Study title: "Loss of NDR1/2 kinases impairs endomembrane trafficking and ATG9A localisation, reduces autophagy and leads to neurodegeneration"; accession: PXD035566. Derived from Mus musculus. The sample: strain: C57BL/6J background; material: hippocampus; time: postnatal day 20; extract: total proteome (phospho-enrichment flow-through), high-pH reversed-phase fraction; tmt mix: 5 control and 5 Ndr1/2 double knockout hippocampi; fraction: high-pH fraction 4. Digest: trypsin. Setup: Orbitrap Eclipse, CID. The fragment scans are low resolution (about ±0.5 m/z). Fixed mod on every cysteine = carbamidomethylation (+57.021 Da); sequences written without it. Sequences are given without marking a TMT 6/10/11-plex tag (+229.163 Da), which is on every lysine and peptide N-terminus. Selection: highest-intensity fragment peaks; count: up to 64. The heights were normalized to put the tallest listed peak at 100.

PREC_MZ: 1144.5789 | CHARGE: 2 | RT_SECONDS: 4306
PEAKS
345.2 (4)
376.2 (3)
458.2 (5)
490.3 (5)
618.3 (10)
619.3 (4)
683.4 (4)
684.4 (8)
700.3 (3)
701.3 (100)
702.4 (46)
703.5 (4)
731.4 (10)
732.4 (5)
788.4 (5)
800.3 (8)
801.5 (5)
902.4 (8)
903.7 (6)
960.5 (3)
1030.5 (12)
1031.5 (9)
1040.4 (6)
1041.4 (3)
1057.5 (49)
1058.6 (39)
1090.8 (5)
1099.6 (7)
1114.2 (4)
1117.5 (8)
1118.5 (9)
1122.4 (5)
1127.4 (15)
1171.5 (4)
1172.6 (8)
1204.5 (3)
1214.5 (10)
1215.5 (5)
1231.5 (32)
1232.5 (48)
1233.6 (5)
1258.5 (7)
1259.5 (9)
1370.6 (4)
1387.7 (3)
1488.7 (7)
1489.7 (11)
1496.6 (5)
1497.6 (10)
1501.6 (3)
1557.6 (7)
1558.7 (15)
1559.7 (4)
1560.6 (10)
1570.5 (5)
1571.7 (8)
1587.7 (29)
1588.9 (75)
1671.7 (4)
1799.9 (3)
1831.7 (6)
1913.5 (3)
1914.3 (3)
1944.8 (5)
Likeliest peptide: DICIGNQSNPCVPNNK
Estimated confidence: 99%
Formula: C89[13C]8H160N26[15N]2O31S2; Calculated monoisotopic mass: 2287.1455 Da; Mass error: -1.0 ppm; Bonds covered: 14 of 15; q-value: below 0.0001; Neutral mass: 2287.143 Da; Residues whose order the peaks leave open: P13-N14
Assignments: 376.2 [y1], 490.3 [y2], 701.3 [y4], 800.3 [y5], 960.5 [y6], 1057.5 [y7], 1171.5 [y8], 1258.5 [y9], 1557.6 [y12], 345.2 [b1], 458.2 [b2], 618.3 [b3], 731.4 [b4], 788.4 [b5], 902.4 [b6], 1030.5 [b7], 1117.5 [b8], 1231.5 [b9], 1488.7 [b11], 1587.7 [b12], 683.4 [y4-H2O], 684.4 [y4-NH3], 1040.4 [y7-NH3], 1214.5 [b9-NH3], 619.3 [b3 isotope], 702.4 [y4 isotope], 732.4 [b4 isotope], 801.5 [y5 isotope], 1031.5 [b7 isotope], 1041.4 [y7-NH3 isotope], 1058.6 [y7 isotope], 1215.5 [b9-NH3 isotope]